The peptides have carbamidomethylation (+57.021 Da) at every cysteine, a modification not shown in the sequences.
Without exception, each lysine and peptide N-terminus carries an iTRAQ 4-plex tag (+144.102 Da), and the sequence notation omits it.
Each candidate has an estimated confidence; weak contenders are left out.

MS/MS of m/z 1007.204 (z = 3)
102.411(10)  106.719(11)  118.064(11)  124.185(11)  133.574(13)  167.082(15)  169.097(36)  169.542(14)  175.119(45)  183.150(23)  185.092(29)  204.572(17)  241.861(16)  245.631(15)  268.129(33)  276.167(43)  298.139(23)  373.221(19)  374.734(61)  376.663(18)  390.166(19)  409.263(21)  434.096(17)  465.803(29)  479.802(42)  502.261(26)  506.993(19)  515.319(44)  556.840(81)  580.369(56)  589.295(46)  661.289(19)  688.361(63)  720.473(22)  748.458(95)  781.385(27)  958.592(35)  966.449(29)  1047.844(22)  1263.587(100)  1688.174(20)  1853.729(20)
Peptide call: YKPAPLATLPSTLDPAEYDVSPETR
Estimated confidence: 90%
Share of listed intensity explained: 66%; Backbone bonds with an ion: 11 of 24; Source protein: NADH dehydrogenase [ubiquinone] 1 beta subcomplex subunit 4 (Ndufb4, Q9CQC7); Residues: 6-30; Protein's organism: Mus musculus; Precursor neutral mass: 3018.590 Da; Order not shown by the fragments: Y1-K2, P3-A4, P5-L6, T8-D14, P15-E17, Y18-D19, P22-E23
Peak assignments: {"y1": 175.119, "y2": 276.167, "y4": 502.261, "y5": 589.295, "y6": 688.361, "y8": 966.449, "y11": 1263.587, "b2": 580.369, "b4": 748.458, "b4 2+": 374.734, "b6": 958.592, "b6 2+": 479.802, "b7 2+": 515.319, "b8-H2O 2+": 556.840, "internal PS-H2O": 167.082, "internal PA": 169.097, "internal PS": 185.092, "internal PAE": 298.139}

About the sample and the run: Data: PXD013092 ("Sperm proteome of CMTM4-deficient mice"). Sample species: Mus musculus. Proteins were subjected to digestion with trypsin. Instrument for these spectra: Q Exactive.